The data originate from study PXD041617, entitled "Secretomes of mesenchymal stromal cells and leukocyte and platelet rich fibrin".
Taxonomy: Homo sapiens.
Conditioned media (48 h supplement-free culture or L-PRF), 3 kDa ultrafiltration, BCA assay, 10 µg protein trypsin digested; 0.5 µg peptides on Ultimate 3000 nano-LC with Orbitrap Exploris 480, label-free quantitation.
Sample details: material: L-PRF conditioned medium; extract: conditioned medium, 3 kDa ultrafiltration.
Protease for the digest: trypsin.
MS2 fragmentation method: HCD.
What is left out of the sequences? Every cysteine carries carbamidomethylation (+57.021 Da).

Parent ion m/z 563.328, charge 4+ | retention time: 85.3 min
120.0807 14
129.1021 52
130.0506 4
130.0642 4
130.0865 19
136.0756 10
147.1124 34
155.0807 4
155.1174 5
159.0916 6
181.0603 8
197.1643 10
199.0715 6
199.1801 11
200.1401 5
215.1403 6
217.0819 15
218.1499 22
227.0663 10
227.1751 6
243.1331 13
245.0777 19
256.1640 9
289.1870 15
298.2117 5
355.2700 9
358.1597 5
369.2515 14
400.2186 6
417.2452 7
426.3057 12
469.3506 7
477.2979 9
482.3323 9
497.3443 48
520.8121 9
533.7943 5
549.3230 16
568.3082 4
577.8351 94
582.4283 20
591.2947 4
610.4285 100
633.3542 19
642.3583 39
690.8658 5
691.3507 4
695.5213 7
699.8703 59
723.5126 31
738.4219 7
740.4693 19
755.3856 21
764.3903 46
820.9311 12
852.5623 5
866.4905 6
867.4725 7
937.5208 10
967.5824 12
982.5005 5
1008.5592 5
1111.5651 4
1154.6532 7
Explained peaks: 129.1021 is y(1)-H2O, 130.0865 is y(1)-NH3, 147.1124 is y(1), 199.1801 is int(LL-CO), 200.1401 is y(2)-H2O, 215.1403 is int(LE-CO), 217.0819 is int(ED-CO), 218.1499 is y(2), 227.0663 is int(ED-H2O), 227.1751 is int(LL), 243.1331 is int(LE), 245.0777 is int(ED), 256.1640 is int(LAA), 289.1870 is y(3), 298.2117 is int(LLA), 355.2700 is b(3), 358.1597 is int(LED), 369.2515 is int(LLAA), 400.2186 is y(4)-NH3, 417.2452 is y(4), 426.3057 is b(4), 469.3506 is a(5), 477.2979 is y(9) 2+, 497.3443 is b(5), 520.8121 is y(10) 2+, 549.3230 is y(11) 2+, 577.8351 is y(12) 2+, 610.4285 is b(6), 633.3542 is y(13)-H2O 2+, 642.3583 is y(13) 2+, 690.8658 is y(14)-H2O 2+, 691.3507 is y(14)-NH3 2+, 695.5213 is a(7), 699.8703 is y(14) 2+, 723.5126 is b(7), 740.4693 is y(7), 755.3856 is y(15)-H2O 2+, 764.3903 is y(15) 2+, 820.9311 is y(16) 2+, 852.5623 is b(8), 967.5824 is b(9), 1008.5592 is b(20)-NH3 2+, 1154.6532 is y(12)
Best hit: KLLAALLEDEGGSGRPLLQAAK (0.99)
Mods: none | Taxon: Homo sapiens | Peptide ends: one end was not made by the enzyme | Stretches of unproven order: K1-L3, G14-R15, P16-L18